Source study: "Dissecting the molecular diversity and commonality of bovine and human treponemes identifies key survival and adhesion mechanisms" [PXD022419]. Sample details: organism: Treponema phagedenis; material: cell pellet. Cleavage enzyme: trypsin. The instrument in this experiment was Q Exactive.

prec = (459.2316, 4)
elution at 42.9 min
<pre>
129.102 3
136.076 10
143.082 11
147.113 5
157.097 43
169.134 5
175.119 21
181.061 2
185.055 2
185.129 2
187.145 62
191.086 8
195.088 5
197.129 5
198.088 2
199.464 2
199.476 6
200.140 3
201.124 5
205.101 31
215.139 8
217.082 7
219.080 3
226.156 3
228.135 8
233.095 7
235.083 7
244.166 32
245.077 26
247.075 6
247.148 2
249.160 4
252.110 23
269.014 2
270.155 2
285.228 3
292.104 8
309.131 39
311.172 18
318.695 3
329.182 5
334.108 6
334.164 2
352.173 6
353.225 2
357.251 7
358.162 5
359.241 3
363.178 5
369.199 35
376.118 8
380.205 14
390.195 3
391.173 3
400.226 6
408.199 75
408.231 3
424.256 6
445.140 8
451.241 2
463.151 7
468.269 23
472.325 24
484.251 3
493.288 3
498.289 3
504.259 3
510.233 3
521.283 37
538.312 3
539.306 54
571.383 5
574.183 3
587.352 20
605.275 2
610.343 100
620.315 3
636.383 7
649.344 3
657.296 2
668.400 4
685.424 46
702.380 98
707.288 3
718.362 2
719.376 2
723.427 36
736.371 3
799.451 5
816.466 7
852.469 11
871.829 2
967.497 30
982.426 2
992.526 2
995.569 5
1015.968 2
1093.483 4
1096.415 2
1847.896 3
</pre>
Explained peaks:
- 175.119: y1
- 369.199: y3
- 468.269: y4
- 539.306: y5
- 270.155: y5++
- 610.343: y6
- 723.427: y7
- 852.469: y8
- 967.497: y9
- 484.251: y9++
- 252.110: b2
- 309.131: b3
- 408.199: b4
- 521.283: b5
- 649.344: b6
- 736.371: b7
- 352.173: y3-NH3
- 451.241: y4-NH3
- 235.083: b2-NH3
- 292.104: b3-NH3
- 391.173: b4-NH3
- 504.259: b5-NH3
- 718.362: b7-H2O
- 1093.483: b10-H2O
- 380.205: a4
- 493.288: a5
- 129.102: int GV-CO
- 143.082: int AA
- 157.097: int GV
- 185.129: int IA
- 191.086: int SM-CO
- 195.088: int HG
- 217.082: int DE-CO
- 219.080: int SM
- 228.135: int AVG
- 245.077: int DE
- 247.075: int MD
- 311.172: int IQS-H2O
- 329.182: int IQS
- 334.108: int SMD
- 358.162: int DEI
- 376.118: int MDE
- 463.151: int SMDE
Putative peptide: NHGVIQSMDEIAAVGHR (99%)
PTMs: none
Chemical formula: C76H124N26O25S
Intensity explained: 59%
Bond coverage: 14 of 16
Residues the ladder does not order: N1-H2, G15-H16
Probably mixed in: TMNITLPK (2+, m/z 459.26): y1 147.113, b2 233.095, y2 244.166, y3 357.251, y5 571.383, y6 685.424, y7 816.466